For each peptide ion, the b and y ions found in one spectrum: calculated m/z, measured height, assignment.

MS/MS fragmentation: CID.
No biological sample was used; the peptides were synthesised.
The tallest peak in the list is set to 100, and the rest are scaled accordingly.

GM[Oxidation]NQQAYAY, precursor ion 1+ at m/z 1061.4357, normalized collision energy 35
447.1656; 4 (b(4)+)
575.2242; 9 (b(5)+)
615.2773; 5 (y(5)+)
646.2614; 22 (b(6)+)
743.3359; 2 (y(6)+)
809.3246; 59 (b(7)+)
857.3788; 5 (y(7)+)
880.3618; 100 (b(8)+)

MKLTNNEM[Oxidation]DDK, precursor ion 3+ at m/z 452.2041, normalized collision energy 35
147.1128; 1 (y(1)+)
187.1170; 2 (b(3)++)
260.1427; 11 (b(2)+)
262.1397; 14 (y(2)+)
294.6623; 2 (b(5)++)
327.1260; 2 (y(5)++)
351.6838; 3 (b(6)++)
373.2268; 4 (b(3)+)
377.1667; 5 (y(3)+)
384.1474; 4 (y(6)++)
416.2051; 8 (b(7)++)
441.1689; 41 (y(7)++)
474.2745; 3 (b(4)+)
489.7228; 2 (b(8)++)
491.6927; 6 (y(8)++)
524.2021; 20 (y(4)+)
547.2363; 100 (b(9)++)
548.2348; 37 (y(9)++)
588.3174; 4 (b(5)+)
604.7498; 7 (b(10)++)
612.2823; 38 (y(10)++)
653.2447; 9 (y(5)+)
702.3604; 2 (b(6)+)
767.2876; 2 (y(6)+)

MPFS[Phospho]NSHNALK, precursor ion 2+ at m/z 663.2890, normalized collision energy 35
229.1005; 2 (b(2)+)
260.1969; 4 (y(2)+)
331.2340; 7 (y(3)+)
335.1876; 2 (y(6)++)
376.1689; 18 (b(3)+)
392.2090; 1 (y(7)++)
445.2769; 16 (y(4)+)
475.7082; 7 (y(8)++)
498.1757; 8 (b(8)++)
533.6942; 17 (b(9)++)
543.1673; 5 (b(4)+)
549.2424; 100 (y(9)++)
582.3358; 15 (y(5)+)
590.2363; 10 (b(10)++)
597.7688; 46 (y(10)++)
657.2102; 1 (b(5)+)
669.3679; 2 (y(6)+)
744.2422; 3 (b(6)+)
783.4108; 5 (y(7)+)
881.3011; 4 (b(7)+)
950.4091; 19 (y(8)+)
995.3441; 6 (b(8)+)
1066.3812; 8 (b(9)+)
1097.4775; 8 (y(9)+)
1179.4653; 16 (b(10)+)
1194.5303; 4 (y(10)+)

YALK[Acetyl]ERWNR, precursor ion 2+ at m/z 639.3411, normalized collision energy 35
235.1077; 23 (b(2)+)
289.1619; 8 (y(2)+)
316.1748; 14 (y(4)++)
348.1918; 6 (b(3)+)
380.6961; 2 (y(5)++)
465.7488; 7 (y(6)++)
475.2412; 48 (y(3)+)
495.2638; 1 (b(7)++)
518.2973; 11 (b(4)+)
522.2909; 17 (y(7)++)
552.2853; 5 (b(8)++)
557.8094; 11 (y(8)++)
631.3423; 100 (y(4)+)
647.3399; 6 (b(5)+)
760.3849; 6 (y(5)+)
803.4410; 30 (b(6)+)
930.4904; 4 (y(6)+)
989.5203; 10 (b(7)+)
1043.5745; 2 (y(7)+)
1103.5632; 63 (b(8)+)

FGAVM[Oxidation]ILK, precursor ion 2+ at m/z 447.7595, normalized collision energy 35
147.1128; 18 (y(1)+)
205.0972; 71 (b(2)+)
260.1969; 14 (y(2)+)
276.1343; 38 (b(3)+)
310.1960; 1 (y(5)++)
345.7146; 16 (y(6)++)
373.2809; 14 (y(3)+)
374.2253; 9 (y(7)++)
375.2027; 14 (b(4)+)
520.3163; 51 (y(4)+)
522.2381; 6 (b(5)+)
619.3848; 70 (y(5)+)
635.3221; 12 (b(6)+)
690.4219; 100 (y(6)+)
747.4433; 85 (y(7)+)
748.4062; 70 (b(7)+)

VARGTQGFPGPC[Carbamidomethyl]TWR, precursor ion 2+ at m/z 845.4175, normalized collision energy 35
327.2139; 11 (b(3)+)
361.1983; 5 (y(2)+)
384.2354; 4 (b(4)+)
409.2194; 1 (b(8)++)
437.2054; 2 (y(7)++)
457.7458; 2 (b(9)++)
462.2459; 5 (y(3)+)
485.2831; 3 (b(5)+)
486.2565; 3 (b(10)++)
510.7396; 2 (y(8)++)
534.7829; 1 (b(11)++)
539.2504; 2 (y(9)++)
603.2797; 2 (y(10)++)
613.3416; 14 (b(6)+)
614.7982; 7 (b(12)++)
622.2766; 3 (y(4)+)
653.8035; 6 (y(11)++)
665.3221; 3 (b(13)++)
670.3631; 21 (b(7)+)
682.3142; 4 (y(12)++)
719.3293; 9 (y(5)+)
758.3617; 7 (b(14)++)
760.3648; 12 (y(13)++)
776.3508; 11 (y(6)+)
795.8834; 9 (y(14)++)
817.4315; 81 (b(8)+)
873.4036; 100 (y(7)+)
914.4843; 5 (b(9)+)
971.5057; 17 (b(10)+)
1020.4720; 14 (y(8)+)
1068.5585; 3 (b(11)+)
1077.4934; 30 (y(9)+)
1205.5520; 9 (y(10)+)
1228.5891; 8 (b(12)+)
1306.5997; 4 (y(11)+)
1329.6368; 7 (b(13)+)
1363.6212; 32 (y(12)+)
1515.7162; 13 (b(14)+)

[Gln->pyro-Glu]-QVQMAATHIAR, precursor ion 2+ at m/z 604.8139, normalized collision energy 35
175.1190; 3 (y(1)+)
211.1077; 7 (b(2)+)
246.1561; 13 (y(2)+)
299.1770; 1 (y(5)++)
334.6956; 2 (y(6)++)
339.1663; 96 (b(3)+)
359.2401; 21 (y(3)+)
370.2141; 6 (y(7)++)
435.7343; 14 (y(8)++)
470.2068; 61 (b(4)+)
482.2395; 3 (b(9)++)
496.2990; 44 (y(4)+)
499.7636; 12 (y(9)++)
541.2439; 54 (b(5)+)
549.2979; 2 (y(10)++)
597.3467; 64 (y(5)+)
612.2810; 6 (b(6)+)
668.3839; 100 (y(6)+)
713.3287; 8 (b(7)+)
739.4210; 75 (y(7)+)
850.3876; 9 (b(8)+)
870.4614; 30 (y(8)+)
963.4717; 16 (b(9)+)
1034.5088; 13 (b(10)+)

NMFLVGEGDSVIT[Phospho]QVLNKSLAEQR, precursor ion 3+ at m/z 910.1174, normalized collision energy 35
303.1775; 2 (y(2)+)
393.1591; 28 (b(3)+)
416.2378; 1 (y(7)++)
432.2201; 1 (y(3)+)
473.2592; 4 (y(8)++)
503.2572; 3 (y(4)+)
506.2432; 16 (b(4)+)
529.8013; 5 (y(9)++)
579.3355; 2 (y(10)++)
605.3116; 15 (b(5)+)
616.3413; 2 (y(5)+)
662.3331; 2 (b(6)+)
703.3734; 3 (y(6)+)
733.8718; 3 (y(12)++)
790.4138; 6 (y(13)++)
791.3756; 6 (b(7)+)
831.4683; 3 (y(7)+)
839.9480; 3 (y(14)++)
848.3971; 3 (b(8)+)
883.4641; 14 (y(15)++)
940.9775; 6 (y(16)++)
945.5112; 2 (y(8)+)
963.4241; 2 (b(9)+)
969.4882; 52 (y(17)++)
1013.4894; 12 (b(18)++)
1034.0095; 6 (y(18)++)
1050.4561; 2 (b(10)+)
1057.0054; 1 (b(19)++)
1058.5953; 2 (y(9)+)
1062.5203; 85 (y(19)++)
1112.0544; 100 (y(20)++)
1113.5475; 25 (b(20)++)
1149.5245; 2 (b(11)+)
1168.5966; 76 (y(21)++)
1213.5873; 2 (b(22)++)
1242.1307; 34 (y(22)++)
1579.8203; 1 (y(13)+)

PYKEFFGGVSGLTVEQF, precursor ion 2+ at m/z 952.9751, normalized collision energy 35
294.1448; 6 (y(2)+)
389.2183; 14 (b(3)+)
423.1874; 10 (y(3)+)
518.2609; 12 (b(4)+)
522.2559; 6 (y(4)+)
623.3035; 16 (y(5)+)
641.8270; 3 (b(12)++)
665.3293; 21 (b(5)+)
692.3508; 2 (b(13)++)
736.3876; 4 (y(6)+)
741.8850; 5 (b(14)++)
793.4091; 13 (y(7)+)
806.4063; 16 (b(15)++)
812.3978; 58 (b(6)+)
822.9171; 4 (y(15)++)
869.4192; 16 (b(7)+)
870.4356; 87 (b(16)++)
880.4411; 42 (y(8)+)
904.4487; 5 (y(16)++)
926.4407; 15 (b(8)+)
979.5095; 5 (y(9)+)
1025.5090; 100 (b(9)+)
1036.5310; 7 (y(10)+)
1093.5524; 31 (y(11)+)
1112.5411; 38 (b(10)+)
1169.5626; 11 (b(11)+)
1240.6208; 23 (y(12)+)
1282.6466; 62 (b(12)+)
1383.6943; 29 (b(13)+)
1387.6892; 6 (y(13)+)
1482.7627; 49 (b(14)+)
1516.7318; 6 (y(14)+)
1611.8053; 37 (b(15)+)
1644.8268; 5 (y(15)+)